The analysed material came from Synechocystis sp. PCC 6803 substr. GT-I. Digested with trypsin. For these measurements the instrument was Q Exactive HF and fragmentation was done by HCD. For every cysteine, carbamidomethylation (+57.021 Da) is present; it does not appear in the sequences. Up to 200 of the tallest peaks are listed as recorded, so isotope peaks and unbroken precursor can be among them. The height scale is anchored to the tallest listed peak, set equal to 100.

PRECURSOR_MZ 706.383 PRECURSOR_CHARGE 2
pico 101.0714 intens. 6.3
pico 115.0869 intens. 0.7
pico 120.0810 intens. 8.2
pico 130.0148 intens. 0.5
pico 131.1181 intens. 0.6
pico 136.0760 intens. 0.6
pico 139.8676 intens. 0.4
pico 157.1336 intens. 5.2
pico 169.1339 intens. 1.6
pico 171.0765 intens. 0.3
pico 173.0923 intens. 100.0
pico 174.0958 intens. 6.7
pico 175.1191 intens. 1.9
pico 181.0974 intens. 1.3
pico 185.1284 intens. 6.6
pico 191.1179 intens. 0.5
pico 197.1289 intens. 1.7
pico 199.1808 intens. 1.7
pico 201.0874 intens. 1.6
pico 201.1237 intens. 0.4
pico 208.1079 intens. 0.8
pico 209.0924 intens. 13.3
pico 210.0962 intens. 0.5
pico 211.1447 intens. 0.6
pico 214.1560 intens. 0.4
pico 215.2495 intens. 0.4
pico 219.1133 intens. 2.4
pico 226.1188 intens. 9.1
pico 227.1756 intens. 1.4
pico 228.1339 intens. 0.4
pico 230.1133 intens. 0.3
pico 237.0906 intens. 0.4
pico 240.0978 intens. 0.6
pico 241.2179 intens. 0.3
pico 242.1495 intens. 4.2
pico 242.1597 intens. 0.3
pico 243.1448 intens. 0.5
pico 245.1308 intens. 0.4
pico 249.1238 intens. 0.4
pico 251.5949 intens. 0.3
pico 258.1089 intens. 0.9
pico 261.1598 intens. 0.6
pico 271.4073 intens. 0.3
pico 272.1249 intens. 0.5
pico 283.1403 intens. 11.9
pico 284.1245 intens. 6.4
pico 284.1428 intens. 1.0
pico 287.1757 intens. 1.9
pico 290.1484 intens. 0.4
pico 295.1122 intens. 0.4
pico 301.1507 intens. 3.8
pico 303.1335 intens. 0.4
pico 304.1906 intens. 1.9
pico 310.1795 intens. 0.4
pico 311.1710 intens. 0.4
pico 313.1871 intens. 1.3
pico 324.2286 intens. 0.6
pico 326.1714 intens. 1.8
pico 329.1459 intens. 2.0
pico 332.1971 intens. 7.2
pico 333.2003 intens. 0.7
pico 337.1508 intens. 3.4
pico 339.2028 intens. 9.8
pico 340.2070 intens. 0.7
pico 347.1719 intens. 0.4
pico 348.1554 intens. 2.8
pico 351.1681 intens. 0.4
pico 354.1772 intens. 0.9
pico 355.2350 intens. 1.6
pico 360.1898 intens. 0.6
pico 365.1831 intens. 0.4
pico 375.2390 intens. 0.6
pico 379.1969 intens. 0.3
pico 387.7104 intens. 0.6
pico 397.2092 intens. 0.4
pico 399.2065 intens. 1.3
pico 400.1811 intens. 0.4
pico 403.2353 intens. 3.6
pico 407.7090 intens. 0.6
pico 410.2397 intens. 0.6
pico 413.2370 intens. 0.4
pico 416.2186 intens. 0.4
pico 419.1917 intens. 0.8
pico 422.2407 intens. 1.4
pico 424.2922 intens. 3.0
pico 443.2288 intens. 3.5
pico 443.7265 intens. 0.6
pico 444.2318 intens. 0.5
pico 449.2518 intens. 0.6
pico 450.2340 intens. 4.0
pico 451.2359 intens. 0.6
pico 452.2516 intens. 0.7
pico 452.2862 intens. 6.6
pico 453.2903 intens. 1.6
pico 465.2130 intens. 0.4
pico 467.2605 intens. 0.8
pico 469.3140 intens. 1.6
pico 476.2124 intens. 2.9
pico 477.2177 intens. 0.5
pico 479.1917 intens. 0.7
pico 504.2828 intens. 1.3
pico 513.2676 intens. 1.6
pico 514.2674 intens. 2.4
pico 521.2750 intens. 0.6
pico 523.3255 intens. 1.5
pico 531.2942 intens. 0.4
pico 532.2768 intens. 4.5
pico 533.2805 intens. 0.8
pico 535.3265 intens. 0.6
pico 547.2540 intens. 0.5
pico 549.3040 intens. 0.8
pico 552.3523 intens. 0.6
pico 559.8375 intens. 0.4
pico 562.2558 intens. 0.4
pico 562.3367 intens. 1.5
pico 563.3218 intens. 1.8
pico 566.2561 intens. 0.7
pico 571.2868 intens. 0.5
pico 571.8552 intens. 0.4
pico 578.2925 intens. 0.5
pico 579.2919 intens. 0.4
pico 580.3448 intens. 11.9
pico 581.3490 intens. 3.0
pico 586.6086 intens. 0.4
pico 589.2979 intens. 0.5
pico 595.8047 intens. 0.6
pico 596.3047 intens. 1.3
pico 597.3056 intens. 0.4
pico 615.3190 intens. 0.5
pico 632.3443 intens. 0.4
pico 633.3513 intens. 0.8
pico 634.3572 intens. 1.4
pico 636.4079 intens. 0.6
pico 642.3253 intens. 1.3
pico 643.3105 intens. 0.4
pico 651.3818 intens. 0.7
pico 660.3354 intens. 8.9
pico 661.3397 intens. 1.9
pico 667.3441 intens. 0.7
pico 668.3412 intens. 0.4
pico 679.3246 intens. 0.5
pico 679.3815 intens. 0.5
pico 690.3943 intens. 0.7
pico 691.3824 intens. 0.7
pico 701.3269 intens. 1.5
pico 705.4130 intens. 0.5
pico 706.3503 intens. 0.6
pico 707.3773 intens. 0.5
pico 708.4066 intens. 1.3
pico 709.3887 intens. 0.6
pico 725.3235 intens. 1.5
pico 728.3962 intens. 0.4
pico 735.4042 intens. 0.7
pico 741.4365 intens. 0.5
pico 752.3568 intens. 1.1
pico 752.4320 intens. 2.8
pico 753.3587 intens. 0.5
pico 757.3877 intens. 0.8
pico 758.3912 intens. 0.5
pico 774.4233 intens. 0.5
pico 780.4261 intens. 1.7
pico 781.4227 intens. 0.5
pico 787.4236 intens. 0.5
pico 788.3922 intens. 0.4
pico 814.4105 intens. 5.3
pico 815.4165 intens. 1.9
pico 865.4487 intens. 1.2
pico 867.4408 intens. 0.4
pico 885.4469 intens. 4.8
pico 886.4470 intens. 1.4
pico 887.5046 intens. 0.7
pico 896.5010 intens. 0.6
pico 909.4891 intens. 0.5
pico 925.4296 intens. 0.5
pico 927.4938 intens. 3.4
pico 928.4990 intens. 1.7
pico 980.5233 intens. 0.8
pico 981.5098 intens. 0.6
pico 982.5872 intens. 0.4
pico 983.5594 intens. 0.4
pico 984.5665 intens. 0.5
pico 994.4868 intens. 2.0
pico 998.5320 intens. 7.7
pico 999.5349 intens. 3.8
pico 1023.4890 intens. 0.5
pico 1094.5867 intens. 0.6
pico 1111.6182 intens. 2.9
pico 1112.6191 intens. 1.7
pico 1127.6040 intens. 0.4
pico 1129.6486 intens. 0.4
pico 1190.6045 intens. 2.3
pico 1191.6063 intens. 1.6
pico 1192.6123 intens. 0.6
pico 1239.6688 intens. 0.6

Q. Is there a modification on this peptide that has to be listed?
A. No modifications to list.

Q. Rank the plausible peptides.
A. ALFAEQPQLIQPG (99%)

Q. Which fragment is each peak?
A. 101.0714 (immonium Q), 120.0810 (immonium F), 157.1336 (a2), 173.0923 (y2), 174.0958 (y2 M+1), 185.1284 (b2), 191.1179 (int. FA-CO), 199.1808 (int. LI-CO), 201.0874 (int. AE), 214.1560 (int. QL-CO), 219.1133 (int. FA), 226.1188 (int. QP), 227.1756 (int. LI), 230.1133 (int. EQ-CO), 240.0978 (int. EQ-H2O), 242.1495 (int. QL), 258.1089 (int. EQ), 261.1598 (int. LF), 283.1403 (y3-H2O), 284.1245 (y3-NH3), 284.1428 (y3-H2O M+1), 301.1507 (y3), 329.1459 (int. AEQ), 332.1971 (b3), 333.2003 (b3 M+1), 339.2028 (int. PQL), 340.2070 (int. PQL M+1), 348.1554 (int. FAE), 354.1772 (int. QPQ), 355.2350 (int. QLI), 375.2390 (a4), 397.2092 (y4-NH3), 403.2353 (b4), 452.2862 (int. PQLI), 453.2903 (int. PQLI M+1), 467.2605 (int. QPQL), 476.2124 (int. FAEQ), 477.2177 (int. FAEQ M+1), 504.2828 (a5), 514.2674 (b5-H2O), 532.2768 (b5), 533.2805 (b5 M+1), 580.3448 (int. PQLIQ), 581.3490 (int. PQLIQ M+1), 632.3443 (a6), 642.3253 (b6-H2O), 643.3105 (b6-NH3), 660.3354 (b6), 661.3397 (b6 M+1), 735.4042 (y7-NH3), 752.4320 (y7), 757.3877 (b7), 758.3912 (b7 M+1), 867.4408 (b8-H2O), 885.4469 (b8), 886.4470 (b8 M+1), 980.5233 (b9-H2O), 981.5098 (b9-NH3), 998.5320 (b9), 999.5349 (b9 M+1), 1094.5867 (b10-NH3), 1111.6182 (b10), 1112.6191 (b10 M+1), 1239.6688 (b11)

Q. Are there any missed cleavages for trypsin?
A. None were missed.

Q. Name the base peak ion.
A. That's y2 at m/z 173.0923, in other words the last 2 residues (PG), charge 1+.

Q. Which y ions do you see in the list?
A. y2, y3 and y7.

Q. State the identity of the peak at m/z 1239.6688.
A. At m/z 1239.6688 the ion is b11, which denotes the first 11 residues (ALFAEQPQLIQ), charge 1+.